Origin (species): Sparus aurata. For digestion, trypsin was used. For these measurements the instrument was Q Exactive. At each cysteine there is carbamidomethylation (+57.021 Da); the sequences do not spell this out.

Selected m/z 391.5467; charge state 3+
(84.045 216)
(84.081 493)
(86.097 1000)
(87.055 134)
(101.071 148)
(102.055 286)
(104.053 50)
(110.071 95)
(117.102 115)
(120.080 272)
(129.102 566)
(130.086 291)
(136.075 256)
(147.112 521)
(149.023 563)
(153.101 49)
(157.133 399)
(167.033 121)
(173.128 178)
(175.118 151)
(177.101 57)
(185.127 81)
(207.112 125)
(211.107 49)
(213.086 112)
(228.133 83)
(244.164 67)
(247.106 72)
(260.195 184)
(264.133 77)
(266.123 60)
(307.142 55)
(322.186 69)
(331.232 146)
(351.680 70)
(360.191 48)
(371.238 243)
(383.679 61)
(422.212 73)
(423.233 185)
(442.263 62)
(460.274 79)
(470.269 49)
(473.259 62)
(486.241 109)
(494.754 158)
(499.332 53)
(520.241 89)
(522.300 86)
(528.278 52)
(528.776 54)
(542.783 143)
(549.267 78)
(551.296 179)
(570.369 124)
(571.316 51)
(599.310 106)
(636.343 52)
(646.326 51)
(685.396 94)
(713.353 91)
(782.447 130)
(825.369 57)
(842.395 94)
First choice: ALREENEALK (near certain)
Formula: C49H85N15O18
Monoisotopic mass: 1171.6197 Da
Error: -1.2 ppm
Explained intensity: 56%
Bond coverage: 8 of 9
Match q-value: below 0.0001
Protein: Kinectin 1 (KTN1, A0A671USX8)
Protein positions: 758-767
Observed mass: 1171.618 Da
Stretches of unproven order: R3-E4
Peaks accounted for:
(84.045 216) (Imm-E-H2O)
(84.081 493) (Imm-K-NH3)
(86.097 1000) (Imm-L/I)
(87.055 134) (Imm-N)
(101.071 148) (?)
(102.055 286) (Imm-E)
(104.053 50) (?)
(110.071 95) (?)
(117.102 115) (?)
(120.080 272) (?)
(129.102 566) (y1-H2O+)
(130.086 291) (y1-NH3+)
(136.075 256) (?)
(147.112 521) (y1+)
(149.023 563) (?)
(153.101 49) (?)
(157.133 399) (a2+)
(167.033 121) (?)
(173.128 178) (?)
(175.118 151) (?)
(177.101 57) (?)
(185.127 81) (b2+)
(207.112 125) (?)
(211.107 49) (?)
(213.086 112) (?)
(228.133 83) (?)
(244.164 67) (?)
(247.106 72) (?)
(260.195 184) (y2+)
(264.133 77) (?)
(266.123 60) (?)
(307.142 55) (?)
(322.186 69) (?)
(331.232 146) (y3+)
(351.680 70) (?)
(360.191 48) (?)
(371.238 243) (?)
(383.679 61) (?)
(422.212 73) (?)
(423.233 185) (?)
(442.263 62) (y4-H2O+)
(460.274 79) (y4+)
(470.269 49) (b4+)
(473.259 62) (?)
(486.241 109) (y8-NH3++)
(494.754 158) (y8++)
(499.332 53) (?)
(520.241 89) (?)
(522.300 86) (?)
(528.278 52) (internal LREE)
(528.776 54) (?)
(542.783 143) (y9-NH3++)
(549.267 78) (?)
(551.296 179) (y9++)
(570.369 124) (?)
(571.316 51) (a5+)
(599.310 106) (b5+)
(636.343 52) (?)
(646.326 51) (?)
(685.396 94) (?)
(713.353 91) (b6+)
(782.447 130) (?)
(825.369 57) (b7-NH3+)
(842.395 94) (b7+)